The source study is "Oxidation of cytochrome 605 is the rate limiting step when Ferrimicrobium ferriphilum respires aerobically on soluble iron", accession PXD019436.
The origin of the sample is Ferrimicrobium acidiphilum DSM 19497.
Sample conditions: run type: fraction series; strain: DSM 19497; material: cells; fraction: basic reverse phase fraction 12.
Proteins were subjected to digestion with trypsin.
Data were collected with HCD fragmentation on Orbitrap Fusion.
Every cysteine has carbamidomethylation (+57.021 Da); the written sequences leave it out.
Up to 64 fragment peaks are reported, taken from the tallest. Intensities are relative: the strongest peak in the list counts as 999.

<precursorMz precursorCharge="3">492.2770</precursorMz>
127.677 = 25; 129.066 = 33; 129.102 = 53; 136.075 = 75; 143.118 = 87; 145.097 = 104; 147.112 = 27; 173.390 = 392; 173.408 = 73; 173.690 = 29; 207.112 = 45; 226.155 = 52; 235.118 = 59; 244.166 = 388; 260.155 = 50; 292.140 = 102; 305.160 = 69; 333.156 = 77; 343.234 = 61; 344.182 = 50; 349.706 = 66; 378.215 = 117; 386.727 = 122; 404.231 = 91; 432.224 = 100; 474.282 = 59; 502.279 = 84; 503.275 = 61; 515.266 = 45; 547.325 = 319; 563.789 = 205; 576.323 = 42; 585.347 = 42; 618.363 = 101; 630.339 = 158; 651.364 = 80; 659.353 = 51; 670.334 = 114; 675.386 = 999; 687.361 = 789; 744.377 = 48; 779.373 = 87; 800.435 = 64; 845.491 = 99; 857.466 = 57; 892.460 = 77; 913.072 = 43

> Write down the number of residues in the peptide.
It has 15 residues.

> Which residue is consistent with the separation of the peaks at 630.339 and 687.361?
The spacing comes out at 57.022. That corresponds to glycine (G), residue mass 57.021.

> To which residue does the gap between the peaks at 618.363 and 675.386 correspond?
Observed 57.023, residue mass 57.021, matched to glycine (G).

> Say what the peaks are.
y1 +K: 147.112
y2 +P: 244.166
y3 +V: 343.234
y5 +GF: 547.325
y6 +A: 618.363
y7 +G: 675.386
y9 +GI: 845.491
b3 +GPH: 292.140
b5 +PI: 502.279
b6 +Q: 630.339
b7 +G: 687.361
b7(2+): 344.182
b8 +I: 800.435
b9 +G: 857.466
y1-18: 129.102
y2-18: 226.155
b7-17: 670.334
a5: 474.282
internal-GA: 129.066
internal-PH: 235.118
internal-GAGF: 333.156

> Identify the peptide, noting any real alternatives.
GPHPIQGIGAGFVPK
Assignment confidence: high, 99%
Other candidates: none